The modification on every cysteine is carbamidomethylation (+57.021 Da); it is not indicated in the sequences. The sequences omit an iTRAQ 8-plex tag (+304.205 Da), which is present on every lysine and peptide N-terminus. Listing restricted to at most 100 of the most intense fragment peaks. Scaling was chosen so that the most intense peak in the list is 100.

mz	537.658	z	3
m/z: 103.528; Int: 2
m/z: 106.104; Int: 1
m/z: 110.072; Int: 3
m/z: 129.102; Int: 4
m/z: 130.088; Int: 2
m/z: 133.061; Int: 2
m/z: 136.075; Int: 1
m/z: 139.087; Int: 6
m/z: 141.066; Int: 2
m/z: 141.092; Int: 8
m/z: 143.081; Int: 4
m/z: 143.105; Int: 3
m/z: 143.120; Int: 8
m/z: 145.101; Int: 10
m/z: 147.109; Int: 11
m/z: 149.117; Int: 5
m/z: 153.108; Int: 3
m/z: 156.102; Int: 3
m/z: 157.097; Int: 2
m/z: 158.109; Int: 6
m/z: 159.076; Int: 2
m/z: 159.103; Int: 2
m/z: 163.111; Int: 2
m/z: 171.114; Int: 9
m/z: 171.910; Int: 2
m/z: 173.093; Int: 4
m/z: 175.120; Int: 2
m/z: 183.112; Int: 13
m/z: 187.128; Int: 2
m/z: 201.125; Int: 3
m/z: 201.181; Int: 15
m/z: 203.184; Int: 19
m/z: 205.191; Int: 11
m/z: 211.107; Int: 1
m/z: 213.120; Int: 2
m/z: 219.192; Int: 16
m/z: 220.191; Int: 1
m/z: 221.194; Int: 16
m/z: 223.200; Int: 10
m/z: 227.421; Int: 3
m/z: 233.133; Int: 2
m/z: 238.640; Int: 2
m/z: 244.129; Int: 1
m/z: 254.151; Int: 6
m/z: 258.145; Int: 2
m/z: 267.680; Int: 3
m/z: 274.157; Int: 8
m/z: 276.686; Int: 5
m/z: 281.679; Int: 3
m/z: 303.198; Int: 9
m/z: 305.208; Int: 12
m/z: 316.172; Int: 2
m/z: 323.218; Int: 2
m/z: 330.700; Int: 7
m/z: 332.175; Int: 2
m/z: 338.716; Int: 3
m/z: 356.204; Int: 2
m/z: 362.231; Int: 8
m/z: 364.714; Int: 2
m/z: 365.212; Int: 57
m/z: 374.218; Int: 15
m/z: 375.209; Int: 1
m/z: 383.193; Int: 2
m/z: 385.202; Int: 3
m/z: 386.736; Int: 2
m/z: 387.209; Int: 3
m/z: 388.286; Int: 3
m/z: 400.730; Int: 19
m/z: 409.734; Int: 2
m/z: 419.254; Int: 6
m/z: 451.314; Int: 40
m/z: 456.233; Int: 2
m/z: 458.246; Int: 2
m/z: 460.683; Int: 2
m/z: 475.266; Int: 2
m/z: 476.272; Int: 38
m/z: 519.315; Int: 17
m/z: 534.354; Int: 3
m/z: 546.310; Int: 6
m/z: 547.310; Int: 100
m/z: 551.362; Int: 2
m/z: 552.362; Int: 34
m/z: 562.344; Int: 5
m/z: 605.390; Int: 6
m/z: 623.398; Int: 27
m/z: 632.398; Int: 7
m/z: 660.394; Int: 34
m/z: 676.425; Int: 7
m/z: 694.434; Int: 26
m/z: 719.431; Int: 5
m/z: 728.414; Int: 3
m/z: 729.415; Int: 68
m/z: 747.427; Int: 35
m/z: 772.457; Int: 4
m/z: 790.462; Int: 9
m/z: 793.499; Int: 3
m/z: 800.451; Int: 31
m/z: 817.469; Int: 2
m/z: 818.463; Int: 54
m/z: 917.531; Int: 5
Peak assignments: 451.31 (y1); 552.36 (y2); 276.69 (y2^2); 623.40 (y3); 694.43 (y4); 793.50 (y5); 362.23 (b1); 419.25 (b2); 476.27 (b3); 547.31 (b4); 660.39 (b5); 747.43 (b6); 818.46 (b7); 917.53 (b8); 534.35 (y2-H2O); 267.68 (y2-H2O^2); 605.39 (y3-H2O); 303.20 (y3-H2O^2); 676.43 (y4-H2O); 338.72 (y4-H2O^2); 729.42 (b6-H2O); 800.45 (b7-H2O); 519.32 (a4); 632.40 (a5); 719.43 (a6); 790.46 (a7); 141.07 (SA-H2O internal); 143.08 (AA internal); 159.08 (SA internal); 171.11 (AV internal); 173.09 (AT internal); 244.13 (AAT internal); 258.15 (SAV internal); 305.21 (whole tag)
Match: GGGALSAVAATK 0.99
Modified residues: only the fixed ones | Intensity explained: 62% | Backbone bonds with an ion: 11 of 11 | Observed mass: 1609.952 Da | Order not shown by the fragments: none

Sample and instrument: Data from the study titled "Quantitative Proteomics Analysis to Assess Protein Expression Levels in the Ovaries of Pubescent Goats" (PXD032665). Sample source (organism): Capra hircus. Protease used: trypsin. Acquisition was done on Q Exactive HF.